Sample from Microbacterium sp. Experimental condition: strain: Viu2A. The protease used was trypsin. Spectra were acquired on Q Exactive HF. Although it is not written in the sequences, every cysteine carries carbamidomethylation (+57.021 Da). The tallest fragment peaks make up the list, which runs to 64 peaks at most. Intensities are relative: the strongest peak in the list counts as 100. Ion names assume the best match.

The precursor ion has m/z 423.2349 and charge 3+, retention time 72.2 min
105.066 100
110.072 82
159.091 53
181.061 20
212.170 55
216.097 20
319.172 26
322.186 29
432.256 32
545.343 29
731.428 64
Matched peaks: 319.172 = y3 +GSR, 432.256 = y4 +I, 545.343 = y5 +L, 731.428 = y6 +W, 216.097 = b2 +SQ, 322.186 = ALH internal, 110.072 = imm H, 159.091 = imm W
Rank 1: SQALHWLIGSR
Confidence: 99%
PTMs: none; Formula: C57H90N18O15; Monoisotopic mass: 1266.6833 Da; Error: -0.3 ppm; Cleavages seen: 5 of 10; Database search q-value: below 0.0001